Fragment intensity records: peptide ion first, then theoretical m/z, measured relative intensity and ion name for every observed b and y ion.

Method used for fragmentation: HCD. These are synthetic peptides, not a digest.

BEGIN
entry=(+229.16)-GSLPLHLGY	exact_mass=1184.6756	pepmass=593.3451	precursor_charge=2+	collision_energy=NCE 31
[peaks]
182.081:2% y1
239.103:2% y2
352.187:2% y3
374.224:2% b2
417.755:76% b6^2
474.297:17% b7^2
487.308:13% b3
489.246:8% y4
502.808:16% b8^2
697.445:100% b5
699.382:2% y6
834.503:9% b6
END

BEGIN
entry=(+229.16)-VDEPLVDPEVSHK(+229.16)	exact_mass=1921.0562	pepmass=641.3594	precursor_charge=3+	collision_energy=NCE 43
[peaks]
257.171:30% y2^2
300.687:16% y3^2
329.239:16% b1
350.221:6% y4^2
376.276:76% y1
444.266:66% b2
463.269:7% y6^2
513.335:38% y2
573.308:100% b3
600.367:51% y3
670.361:26% b4
699.435:13% y4
783.445:52% b5
828.478:5% y5
882.513:10% b6
925.530:13% y6
997.540:32% b7
1040.557:3% y7
END

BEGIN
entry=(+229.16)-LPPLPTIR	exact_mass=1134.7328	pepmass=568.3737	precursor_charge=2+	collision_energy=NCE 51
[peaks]
175.119:63% y1
243.655:2% y4^2
288.203:10% y2
343.254:100% b1
389.251:3% y3
440.307:14% b2
486.303:35% y4
537.360:2% b3
599.388:7% y5
650.444:12% b4
696.440:19% y6
793.493:21% y7
END